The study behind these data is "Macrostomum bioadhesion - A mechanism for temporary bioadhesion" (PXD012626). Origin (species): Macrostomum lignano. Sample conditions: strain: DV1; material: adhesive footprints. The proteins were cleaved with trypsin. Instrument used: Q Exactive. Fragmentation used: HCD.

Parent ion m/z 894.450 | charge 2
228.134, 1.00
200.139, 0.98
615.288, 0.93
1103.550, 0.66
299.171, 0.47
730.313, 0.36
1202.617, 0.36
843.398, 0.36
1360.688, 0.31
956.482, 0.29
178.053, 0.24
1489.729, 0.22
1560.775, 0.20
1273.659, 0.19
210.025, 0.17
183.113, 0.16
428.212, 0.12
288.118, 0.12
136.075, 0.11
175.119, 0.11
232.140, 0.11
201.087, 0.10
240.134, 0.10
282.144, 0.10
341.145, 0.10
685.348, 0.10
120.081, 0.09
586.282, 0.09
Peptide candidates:
1. NLAESAVFLLDGYYGR, confident, 99%
Calculated monoisotopic mass: 1786.8890 Da
Bonds covered: 12 of 15
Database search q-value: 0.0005
Residues whose order the peaks leave open: N1-L2, G12-Y14
Peak labels: 175.119 -> y1, 232.140 -> y2, 615.288 -> y5, 730.313 -> y6, 843.398 -> y7, 956.482 -> y8, 1103.550 -> y9, 1202.617 -> y10, 1273.659 -> y11, 1360.688 -> y12, 1489.729 -> y13, 1560.775 -> y14, 228.134 -> b2, 299.171 -> b3, 428.212 -> b4, 586.282 -> b6, 685.348 -> b7, 282.144 -> b3-NH3, 200.139 -> a2, 201.087 -> internal AE, 288.118 -> internal AES, 120.081 -> imm(F), 136.075 -> imm(Y)